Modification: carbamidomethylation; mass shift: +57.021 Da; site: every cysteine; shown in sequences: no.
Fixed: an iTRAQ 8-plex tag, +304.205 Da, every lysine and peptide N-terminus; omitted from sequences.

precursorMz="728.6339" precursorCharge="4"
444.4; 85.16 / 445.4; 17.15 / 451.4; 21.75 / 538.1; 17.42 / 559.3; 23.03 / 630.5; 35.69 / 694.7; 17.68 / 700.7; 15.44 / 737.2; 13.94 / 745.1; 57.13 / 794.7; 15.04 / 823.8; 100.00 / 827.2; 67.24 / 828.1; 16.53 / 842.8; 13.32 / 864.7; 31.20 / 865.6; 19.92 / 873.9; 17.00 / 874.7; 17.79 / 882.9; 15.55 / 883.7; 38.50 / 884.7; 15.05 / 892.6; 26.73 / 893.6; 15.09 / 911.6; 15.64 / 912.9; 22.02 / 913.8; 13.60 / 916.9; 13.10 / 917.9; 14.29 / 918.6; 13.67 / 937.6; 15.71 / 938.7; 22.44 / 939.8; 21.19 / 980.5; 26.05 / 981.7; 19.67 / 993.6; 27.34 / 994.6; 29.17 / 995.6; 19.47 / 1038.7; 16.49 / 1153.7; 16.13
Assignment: IRP(ox)TVQEDGGDVIYRGFEDGIVR (35%)
Neutral mass: 2910.506 Da
Annotated peaks:
444.4; 85.16 y4 / 445.4; 17.15 y4 13C / 451.4; 21.75 ? / 538.1; 17.42 ? / 559.3; 23.03 y5 / 630.5; 35.69 b8++ / 694.7; 17.68 ? / 700.7; 15.44 ? / 737.2; 13.94 ? / 745.1; 57.13 b11++ / 794.7; 15.04 b12++ / 823.8; 100.00 b19+++ / 827.2; 67.24 y15++ / 828.1; 16.53 ? / 842.8; 13.32 ? / 864.7; 31.20 ? / 865.6; 19.92 ? / 873.9; 17.00 ? / 874.7; 17.79 ? / 882.9; 15.55 ? / 883.7; 38.50 ? / 884.7; 15.05 ? / 892.6; 26.73 y8 / 893.6; 15.09 y8 13C / 911.6; 15.64 ? / 912.9; 22.02 ? / 913.8; 13.60 ? / 916.9; 13.10 ? / 917.9; 14.29 ? / 918.6; 13.67 ? / 937.6; 15.71 ? / 938.7; 22.44 ? / 939.8; 21.19 ? / 980.5; 26.05 ? / 981.7; 19.67 ? / 993.6; 27.34 ? / 994.6; 29.17 ? / 995.6; 19.47 ? / 1038.7; 16.49 ? / 1153.7; 16.13 ?

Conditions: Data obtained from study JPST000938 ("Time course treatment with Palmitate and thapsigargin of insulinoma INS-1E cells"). Organism(s): Rattus rattus. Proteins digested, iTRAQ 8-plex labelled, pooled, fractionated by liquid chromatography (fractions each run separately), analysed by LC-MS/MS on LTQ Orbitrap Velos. Recorded for this sample: material: INS-1E insulinoma cells; strain: INS-1E. Peptides were produced with trypsin as the protease. The fragmentation method was CID, and the measurements were made on LTQ Orbitrap Velos. Fragments were measured at unit resolution, so match them within 0.5 m/z.